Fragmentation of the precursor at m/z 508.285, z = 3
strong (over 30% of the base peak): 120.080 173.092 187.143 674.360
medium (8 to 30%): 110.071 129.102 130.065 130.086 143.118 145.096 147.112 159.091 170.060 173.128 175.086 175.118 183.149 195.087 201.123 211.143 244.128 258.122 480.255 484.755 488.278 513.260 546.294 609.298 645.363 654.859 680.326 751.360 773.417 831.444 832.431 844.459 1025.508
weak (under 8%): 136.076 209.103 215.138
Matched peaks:
175.118	y1
546.294	y4
645.363	y5
831.444	y6
484.755	y7^2+
1025.508	y8
513.260	y8^2+
654.859	y11^2+
215.138	b2
187.143	a2
110.071	imm(H)
159.091	imm(W)
Putative peptide: TIGLIGHWVDQKR, probability 99%
Bonds covered: 7 of 12
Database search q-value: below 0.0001
Observed mass: 1521.833 Da
Likely also present: TAAVWALER [z=2] - b2 173.092, b3 244.128, y4 488.278, y5 674.360, y7 844.459

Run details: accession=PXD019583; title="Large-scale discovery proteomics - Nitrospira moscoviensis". Species of origin: Nitrospira moscoviensis. Digestion enzyme: trypsin. Data acquired on Q Exactive.